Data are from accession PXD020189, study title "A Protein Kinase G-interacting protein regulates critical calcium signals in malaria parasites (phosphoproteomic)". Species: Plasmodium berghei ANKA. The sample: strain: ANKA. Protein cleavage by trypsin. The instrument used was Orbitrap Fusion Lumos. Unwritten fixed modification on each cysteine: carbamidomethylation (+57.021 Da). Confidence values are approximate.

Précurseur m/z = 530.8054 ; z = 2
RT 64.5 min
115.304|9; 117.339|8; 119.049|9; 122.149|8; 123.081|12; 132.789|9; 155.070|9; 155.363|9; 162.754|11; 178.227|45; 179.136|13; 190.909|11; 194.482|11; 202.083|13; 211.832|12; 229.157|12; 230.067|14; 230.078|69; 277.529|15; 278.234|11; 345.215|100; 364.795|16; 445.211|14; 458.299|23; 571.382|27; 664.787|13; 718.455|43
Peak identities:
345.215: y3
458.299: y4
571.382: y5
718.455: y6
230.078: b2
202.083: a2
Candidates, best first:
- DNIFILPTK (99%)
PTMs: none | Chemical formula: C50H81N11O14 | Precursor mass error: -0.2 ppm | Share of listed intensity explained: 50% | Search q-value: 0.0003 | Protein match: Uncharacterized protein (PBANKA_0616900, A0A509AH83) | Neutral mass: 1059.596 Da | Residues whose order the peaks leave open: D1-N2, P7-K9